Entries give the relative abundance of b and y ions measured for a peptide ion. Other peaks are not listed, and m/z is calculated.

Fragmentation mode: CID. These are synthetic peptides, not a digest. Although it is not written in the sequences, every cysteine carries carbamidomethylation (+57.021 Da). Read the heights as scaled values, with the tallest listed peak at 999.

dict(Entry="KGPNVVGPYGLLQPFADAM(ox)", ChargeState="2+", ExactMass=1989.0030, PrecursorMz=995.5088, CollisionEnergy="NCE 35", masses=np.array([283.176, 352.117, 397.219, 423.154, 456.751, 485.261, 496.288, 570.223, 595.356, 598.345, 652.378, 662.375, 667.276, 749.430, 784.435, 795.334, 819.954, 877.467, 908.418, 912.494, 912.986, 969.515, 1021.502, 1078.524, 1082.599, 1195.683, 1241.587, 1323.742, 1338.640, 1395.661, 1420.795, 1494.730, 1567.863, 1593.798, 1638.900, 1707.841, 1753.927, 1804.894, 1824.964, 1861.915]), heights=np.array([1, 21, 5, 35, 4, 2, 27, 23, 127, 2, 39, 8, 746, 8, 12, 131, 72, 99, 63, 192, 192, 42, 10, 43, 110, 325, 1, 999, 37, 153, 10, 32, 50, 6, 49, 1, 21, 6, 5, 1]), assignment=["b3", "y3", "b4", "y4", "b9++", "b10++", "b5", "y5", "b6", "b12++", "b7", "b13++", "y6", "b8", "b15++", "y7", "b16++", "b17++", "y8", "b9", "b18++", "b10", "y9", "y10", "b11", "b12", "y11", "b13", "y12", "y13", "b14", "y14", "b15", "y15", "b16", "y16", "b17", "y17", "b18", "y18"])

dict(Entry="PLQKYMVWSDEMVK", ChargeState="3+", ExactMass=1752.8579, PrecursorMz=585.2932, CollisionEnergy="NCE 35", masses=np.array([189.114, 211.144, 234.152, 246.181, 311.149, 315.684, 339.203, 354.665, 377.222, 381.204, 430.739, 447.705, 467.298, 497.239, 506.264, 523.778, 567.294, 621.291, 624.808, 630.361, 644.291, 689.329, 708.323, 708.339, 754.849, 761.401, 772.368, 804.383, 828.910, 860.470, 894.403, 993.471, 1046.549, 1124.511, 1287.575, 1377.651]), heights=np.array([22, 97, 48, 54, 36, 28, 110, 32, 62, 65, 148, 132, 131, 115, 179, 193, 999, 169, 154, 62, 61, 79, 704, 704, 103, 287, 493, 143, 293, 277, 575, 72, 18, 13, 14, 3]), assignment=["y3++", "b2", "b4++", "y2", "y5++", "b5++", "b3", "y6++", "y3", "b6++", "b7++", "y7++", "b4", "y8++", "y4", "b8++", "b9++", "y5", "b10++", "b5", "y10++", "b11++", "y6", "y11++", "b12++", "b6", "y12++", "b13++", "y13++", "b7", "y7", "y8", "b8", "y9", "y10", "b11"])

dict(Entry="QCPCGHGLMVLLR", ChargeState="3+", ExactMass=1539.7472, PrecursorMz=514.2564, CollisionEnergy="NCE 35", masses=np.array([175.119, 201.147, 250.681, 288.203, 289.096, 316.202, 370.634, 386.149, 399.145, 401.254, 401.287, 455.687, 498.295, 500.355, 521.207, 546.180, 578.310, 603.201, 626.836, 627.283, 631.396, 740.260, 744.480, 797.282, 801.502, 910.366, 995.582, 1155.613, 1252.665]), heights=np.array([71, 44, 22, 70, 106, 77, 38, 44, 128, 221, 221, 273, 421, 623, 14, 9, 126, 80, 999, 736, 210, 28, 53, 39, 96, 7, 10, 2, 3]), assignment=["y1", "y3++", "y4++", "y2", "b2", "y5++", "b6++", "b3", "b7++", "y7++", "y3", "b8++", "y9++", "y4", "b9++", "b4", "y10++", "b5", "y11++", "b11++", "y5", "b6", "y6", "b7", "y7", "b8", "y9", "y10", "y11"])

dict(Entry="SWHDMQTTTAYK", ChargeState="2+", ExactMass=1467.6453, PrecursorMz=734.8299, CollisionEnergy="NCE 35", masses=np.array([274.119, 310.176, 381.213, 393.155, 411.178, 443.679, 472.231, 482.261, 494.203, 526.204, 529.745, 544.727, 580.245, 583.309, 598.274, 657.245, 684.356, 691.314, 785.304, 812.415, 886.351, 943.455, 987.399, 1058.482, 1088.447, 1159.484, 1195.541, 1322.547]), heights=np.array([7, 21, 15, 30, 47, 2, 2, 25, 2, 64, 1, 2, 8, 28, 999, 38, 51, 28, 35, 76, 28, 123, 11, 263, 7, 31, 80, 32]), assignment=["b2", "y2", "y3", "b6++", "b3", "b7++", "y8++", "y4", "b8++", "b4", "y9++", "b9++", "b10++", "y5", "y10++", "b5", "y6", "y11++", "b6", "y7", "b7", "y8", "b8", "y9", "b9", "b10", "y10", "b11"])